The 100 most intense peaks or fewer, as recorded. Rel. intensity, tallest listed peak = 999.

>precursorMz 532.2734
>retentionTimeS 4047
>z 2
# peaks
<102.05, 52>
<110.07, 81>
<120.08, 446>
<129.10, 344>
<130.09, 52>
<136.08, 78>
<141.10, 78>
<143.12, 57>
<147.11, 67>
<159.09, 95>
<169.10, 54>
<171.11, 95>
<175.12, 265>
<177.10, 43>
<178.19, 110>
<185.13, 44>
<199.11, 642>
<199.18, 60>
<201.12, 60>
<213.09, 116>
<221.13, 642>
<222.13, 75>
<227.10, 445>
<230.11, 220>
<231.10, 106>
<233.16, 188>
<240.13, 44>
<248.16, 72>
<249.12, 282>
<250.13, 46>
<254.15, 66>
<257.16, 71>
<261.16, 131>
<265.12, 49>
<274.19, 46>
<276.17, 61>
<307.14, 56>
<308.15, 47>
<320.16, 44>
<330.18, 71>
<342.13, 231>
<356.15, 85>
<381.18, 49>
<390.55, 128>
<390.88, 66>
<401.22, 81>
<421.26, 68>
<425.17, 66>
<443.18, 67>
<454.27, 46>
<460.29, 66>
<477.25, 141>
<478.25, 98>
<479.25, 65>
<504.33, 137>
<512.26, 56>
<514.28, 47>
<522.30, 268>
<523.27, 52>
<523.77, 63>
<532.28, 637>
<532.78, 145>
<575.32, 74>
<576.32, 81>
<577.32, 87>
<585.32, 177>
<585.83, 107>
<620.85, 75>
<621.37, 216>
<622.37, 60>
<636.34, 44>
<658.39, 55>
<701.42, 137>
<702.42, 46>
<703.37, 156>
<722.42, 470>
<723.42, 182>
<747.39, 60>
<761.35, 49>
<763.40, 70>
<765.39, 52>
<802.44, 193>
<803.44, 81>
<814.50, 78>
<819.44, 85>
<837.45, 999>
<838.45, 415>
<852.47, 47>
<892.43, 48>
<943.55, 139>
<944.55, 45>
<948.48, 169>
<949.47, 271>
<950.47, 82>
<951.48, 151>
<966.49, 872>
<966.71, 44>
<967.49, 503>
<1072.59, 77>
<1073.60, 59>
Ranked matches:
1. PEDTVTFVR (near certain, 99%)
Molecular formula: C47H74N12O16 | Theoretical neutral mass: 1062.5346 Da | Error: -2.2 ppm | Matched intensity: 53% | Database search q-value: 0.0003 | Neutral mass: 1062.532 Da | Cleavage: one end was not made by the enzyme | Order not fixed by the main ion series: none
Interpreted peaks: 175.12: y1 | 274.19: y2 | 421.26: y3 | 522.30: y4 | 621.37: y5 | 722.42: y6 | 837.45: y7 | 966.49: y8 | 227.10: b2 | 342.13: b3 | 443.18: b4 | 257.16: y2-NH3 | 819.44: y7-H2O | 948.48: y8-H2O | 425.17: b4-H2O | 199.11: a2 | 523.27: precursor-H2O(2+) | 201.12: int(TV) | 221.13: int(TF-CO) | 249.12: int(TF) | 102.05: imm E | 120.08: imm F | 222.13: int(TF-CO) M+1 | 250.13: int(TF) M+1 | 622.37: y5 M+1 | 723.42: y6 M+1 | 838.45: y7 M+1 | 967.49: y8 M+1

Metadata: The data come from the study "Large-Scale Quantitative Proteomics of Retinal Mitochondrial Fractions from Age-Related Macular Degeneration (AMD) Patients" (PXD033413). The sample comes from Homo sapiens. Experimental condition: material: retinal pigment epithelium, organelle-enriched fraction; clinical group: no AMD (Minnesota Grading System stage 1). Digested with trypsin. Analysis was carried out on Orbitrap Fusion Lumos.